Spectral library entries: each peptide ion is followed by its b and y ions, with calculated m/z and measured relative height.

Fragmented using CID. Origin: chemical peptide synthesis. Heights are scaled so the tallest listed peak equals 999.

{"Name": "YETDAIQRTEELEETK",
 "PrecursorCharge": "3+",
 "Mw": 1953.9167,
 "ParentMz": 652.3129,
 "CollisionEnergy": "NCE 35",
 "ms2": [[189.105, 1, "y3(2+)"], [248.160, 16, "y2"], [293.113, 79, "b2"], [310.169, 1, "y5(2+)"], [374.690, 3, "y6(2+)"], [377.203, 6, "y3"], [394.161, 12, "b3"], [439.211, 2, "y7(2+)"], [489.238, 3, "b8(2+)"], [489.735, 4, "y8(2+)"], [506.246, 16, "y4"], [509.188, 10, "b4"], [539.762, 8, "b9(2+)"], [567.786, 31, "y9(2+)"], [580.225, 14, "b5"], [604.283, 26, "b10(2+)"], [619.330, 41, "y5"], [631.815, 84, "y10(2+)"], [668.804, 8, "b11(2+)"], [688.357, 76, "y11(2+)"], [693.309, 9, "b6"], [723.875, 89, "y12(2+)"], [725.346, 11, "b12(2+)"], [748.372, 33, "y6"], [781.389, 108, "y13(2+)"], [789.868, 9, "b13(2+)"], [821.368, 6, "b7"], [831.913, 999, "y14(2+)"], [854.389, 22, "b14(2+)"], [877.415, 12, "y7"], [896.434, 75, "y15(2+)"], [904.913, 6, "b15(2+)"], [977.469, 2, "b8"], [978.463, 9, "y8"], [1078.516, 1, "b9"], [1134.564, 2, "y9"], [1207.559, 1, "b10"], [1262.622, 1, "y10"], [1336.602, 1, "b11"]]}

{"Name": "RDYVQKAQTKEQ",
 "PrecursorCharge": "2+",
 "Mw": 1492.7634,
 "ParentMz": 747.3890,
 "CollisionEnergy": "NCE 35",
 "ms2": [[272.135, 92, "b2"], [276.119, 14, "y2"], [395.714, 4, "b6(2+)"], [404.214, 85, "y3"], [431.233, 12, "b7(2+)"], [435.199, 48, "b3"], [495.262, 18, "b8(2+)"], [505.262, 143, "y4"], [530.293, 3, "y9(2+)"], [534.267, 179, "b4"], [545.786, 35, "b9(2+)"], [609.833, 867, "b10(2+)"], [633.320, 68, "y5"], [662.326, 378, "b5"], [669.338, 31, "y11(2+)"], [674.354, 999, "b11(2+)"], [704.357, 205, "y6"], [790.421, 465, "b6"], [832.452, 131, "y7"], [861.458, 251, "b7"], [960.511, 36, "y8"], [989.516, 401, "b8"], [1059.579, 28, "y9"], [1090.564, 115, "b9"], [1218.659, 106, "b10"], [1222.643, 125, "y10"], [1337.670, 16, "y11"], [1347.702, 20, "b11"]]}

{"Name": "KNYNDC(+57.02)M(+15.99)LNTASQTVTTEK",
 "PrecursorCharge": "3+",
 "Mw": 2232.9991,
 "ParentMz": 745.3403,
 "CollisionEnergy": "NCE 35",
 "ms2": [[243.145, 8, "b2"], [276.155, 36, "y2"], [318.143, 3, "b5(2+)"], [339.687, 4, "y6(2+)"], [377.203, 171, "y3"], [403.716, 21, "y7(2+)"], [406.208, 20, "b3"], [447.232, 56, "y8(2+)"], [471.676, 38, "b7(2+)"], [478.251, 542, "y4"], [482.751, 31, "y9(2+)"], [520.251, 45, "b4"], [528.218, 99, "b8(2+)"], [533.275, 60, "y10(2+)"], [577.319, 285, "y5"], [585.239, 166, "b9(2+)"], [590.296, 36, "y11(2+)"], [635.763, 451, "b10(2+)"], [646.838, 33, "y12(2+)"], [671.282, 470, "b11(2+)"], [678.367, 338, "y6"], [714.798, 199, "b12(2+)"], [720.356, 28, "y13(2+)"], [778.827, 138, "b13(2+)"], [795.309, 42, "b6"], [800.371, 39, "y14(2+)"], [806.425, 237, "y7"], [829.351, 220, "b14(2+)"], [893.457, 999, "y8"], [914.906, 9, "y16(2+)"], [942.344, 141, "b7"], [964.495, 445, "y9"], [1055.428, 163, "b8"], [1065.542, 238, "y10"], [1169.471, 144, "b9"], [1179.585, 100, "y11"], [1270.519, 28, "b10"], [1292.669, 9, "y12"], [1341.556, 43, "b11"], [1428.588, 14, "b12"], [1556.647, 2, "b13"]]}

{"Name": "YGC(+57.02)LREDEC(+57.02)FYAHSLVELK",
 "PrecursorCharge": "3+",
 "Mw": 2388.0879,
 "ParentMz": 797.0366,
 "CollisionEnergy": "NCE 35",
 "ms2": [[260.197, 98, "y2"], [301.200, 5, "y5(2+)"], [381.123, 10, "b3"], [389.239, 24, "y3"], [390.179, 3, "b6(2+)"], [413.245, 48, "y7(2+)"], [448.764, 16, "y8(2+)"], [488.308, 36, "y4"], [494.207, 2, "b4"], [512.214, 6, "b8(2+)"], [530.295, 39, "y9(2+)"], [592.229, 30, "b9(2+)"], [601.392, 35, "y5"], [603.830, 19, "y10(2+)"], [650.308, 21, "b5"], [665.763, 29, "b10(2+)"], [683.845, 62, "y11(2+)"], [688.424, 141, "y6"], [747.295, 39, "b11(2+)"], [748.366, 104, "y12(2+)"], [779.350, 86, "b6"], [782.813, 25, "b12(2+)"], [805.880, 11, "y13(2+)"], [825.483, 188, "y7"], [851.343, 113, "b13(2+)"], [870.401, 7, "y14(2+)"], [894.377, 148, "b7"], [894.859, 148, "b14(2+)"], [896.520, 197, "y8"], [948.451, 22, "y15(2+)"], [1000.935, 209, "b16(2+)"], [1023.420, 65, "b8"], [1059.583, 93, "y9"], [1065.456, 999, "b17(2+)"], [1085.009, 4, "y17(2+)"], [1113.520, 41, "y18(2+)"], [1121.998, 204, "b18(2+)"], [1183.451, 30, "b9"], [1206.652, 28, "y10"], [1330.519, 85, "b10"], [1366.682, 3, "y11"], [1493.582, 21, "b11"], [1495.725, 16, "y12"], [1564.620, 63, "b12"], [1701.678, 2, "b13"]]}

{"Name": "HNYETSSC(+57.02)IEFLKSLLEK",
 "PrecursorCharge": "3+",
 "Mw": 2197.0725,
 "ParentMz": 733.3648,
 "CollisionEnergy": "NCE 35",
 "ms2": [[208.090, 3, "b3(2+)"], [251.665, 10, "y4(2+)"], [252.109, 166, "b2"], [276.155, 31, "y2"], [323.135, 18, "b5(2+)"], [359.229, 23, "y6(2+)"], [366.651, 28, "b6(2+)"], [389.239, 64, "y3"], [415.172, 46, "b3"], [415.771, 24, "y7(2+)"], [489.305, 139, "y8(2+)"], [490.182, 37, "b8(2+)"], [502.324, 55, "y4"], [544.215, 133, "b4"], [546.724, 40, "b9(2+)"], [553.826, 61, "y9(2+)"], [589.356, 308, "y5"], [610.368, 65, "y10(2+)"], [611.246, 107, "b10(2+)"], [645.263, 152, "b5"], [690.384, 81, "y11(2+)"], [717.451, 313, "y6"], [732.295, 3, "b6"], [777.416, 69, "y13(2+)"], [805.369, 29, "b13(2+)"], [819.327, 53, "b7"], [827.940, 170, "y14(2+)"], [830.535, 215, "y7"], [848.885, 19, "b14(2+)"], [892.461, 320, "y15(2+)"], [905.427, 89, "b15(2+)"], [973.993, 938, "y16(2+)"], [977.603, 237, "y8"], [979.357, 276, "b8"], [1026.491, 132, "b17(2+)"], [1031.014, 999, "y17(2+)"], [1092.442, 90, "b9"], [1106.646, 207, "y9"], [1219.730, 41, "y10"], [1221.484, 146, "b10"], [1368.552, 85, "b11"], [1379.760, 30, "y11"], [1466.792, 14, "y12"], [1481.637, 81, "b12"], [1553.824, 11, "y13"], [1654.872, 11, "y14"]]}

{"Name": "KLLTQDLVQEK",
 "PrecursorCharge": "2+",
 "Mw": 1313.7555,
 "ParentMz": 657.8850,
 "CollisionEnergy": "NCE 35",
 "ms2": [[242.186, 61, "b2"], [276.155, 98, "y2"], [292.692, 15, "b5(2+)"], [350.205, 6, "b6(2+)"], [355.270, 125, "b3"], [366.200, 4, "y6(2+)"], [404.214, 163, "y3"], [430.230, 24, "y7(2+)"], [456.282, 146, "b8(2+)"], [456.318, 146, "b4"], [480.753, 29, "y8(2+)"], [503.282, 184, "y4"], [520.311, 11, "b9(2+)"], [537.295, 27, "y9(2+)"], [584.377, 131, "b5"], [584.832, 131, "b10(2+)"], [593.838, 48, "y10(2+)"], [616.366, 580, "y5"], [699.404, 428, "b6"], [731.393, 309, "y6"], [812.488, 149, "b7"], [859.452, 257, "y7"], [911.556, 411, "b8"], [960.500, 837, "y8"], [1039.615, 248, "b9"], [1073.584, 999, "y9"], [1168.657, 263, "b10"], [1186.668, 612, "y10"]]}

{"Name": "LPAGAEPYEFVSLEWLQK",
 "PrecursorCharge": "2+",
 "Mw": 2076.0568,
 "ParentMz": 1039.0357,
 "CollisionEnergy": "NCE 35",
 "ms2": [[339.203, 9, "b4"], [388.255, 28, "y3"], [410.240, 21, "b5"], [539.282, 200, "b6"], [574.335, 109, "y4"], [575.319, 14, "y9(2+)"], [636.335, 18, "b7"], [703.377, 89, "y5"], [721.372, 4, "y11(2+)"], [769.898, 35, "y12(2+)"], [799.398, 25, "b8"], [816.461, 46, "y6"], [834.419, 8, "y13(2+)"], [869.938, 2, "y14(2+)"], [898.449, 10, "y15(2+)"], [903.493, 252, "y7"], [928.441, 77, "b9"], [933.967, 15, "y16(2+)"], [982.494, 237, "y17(2+)"], [1002.562, 107, "y8"], [1075.510, 47, "b10"], [1149.630, 170, "y9"], [1174.578, 149, "b11"], [1261.610, 31, "b12"], [1278.673, 72, "y10"], [1374.694, 39, "b13"], [1441.736, 43, "y11"], [1503.737, 124, "b14"], [1538.789, 999, "y12"], [1667.832, 140, "y13"], [1689.816, 25, "b15"], [1738.869, 24, "y14"], [1795.890, 56, "y15"], [1802.900, 33, "b16"], [1866.927, 39, "y16"], [1930.958, 11, "b17"]]}

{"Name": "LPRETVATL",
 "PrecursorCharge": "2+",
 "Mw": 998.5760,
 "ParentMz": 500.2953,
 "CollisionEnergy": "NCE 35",
 "ms2": [[211.144, 16, "b2"], [233.150, 519, "y2"], [304.187, 98, "y3"], [348.706, 21, "b6(2+)"], [367.245, 42, "b3"], [384.224, 56, "b7(2+)"], [395.227, 11, "y7(2+)"], [403.255, 45, "y4"], [434.748, 598, "b8(2+)"], [443.753, 440, "y8(2+)"], [504.303, 5, "y5"], [597.336, 70, "b5"], [633.345, 6, "y6"], [696.404, 411, "b6"], [767.441, 999, "b7"], [789.446, 18, "y7"], [868.489, 229, "b8"], [886.499, 41, "y8"]]}